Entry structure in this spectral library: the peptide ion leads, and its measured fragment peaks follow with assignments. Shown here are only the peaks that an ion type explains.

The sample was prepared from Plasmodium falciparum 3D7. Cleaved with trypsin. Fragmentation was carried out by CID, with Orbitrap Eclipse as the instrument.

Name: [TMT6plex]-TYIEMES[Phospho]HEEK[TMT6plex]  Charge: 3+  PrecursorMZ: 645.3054
230.170	8	whole tag
331.218	4	b1
376.276	27	y1
386.214	18	y4²⁺
420.724	49	y5-H3PO4²⁺
469.713	6	y5²⁺
485.246	8	y6-H3PO4²⁺
487.308	7	y2-H2O
494.282	12	b2
505.319	72	y2
550.766	75	y7-H3PO4²⁺
579.371	7	a3
599.755	9	y7²⁺
601.790	25	b8-H3PO4²⁺
607.367	3	b3
616.351	10	y3-H2O
634.361	75	y3
666.311	45	b9-H3PO4²⁺
671.829	4	y9-H3PO4²⁺
708.413	5	a4
715.300	11	b9²⁺
730.833	22	b10-H3PO4²⁺
736.408	100	b4
753.361	9	y10-H3PO4²⁺
771.420	6	y4
779.821	8	b10²⁺
867.449	25	b5
969.486	6	y6-H3PO4
996.492	38	b6
1065.513	22	b7-H3PO4
1100.525	4	y7-H3PO4
Estimated confidence: high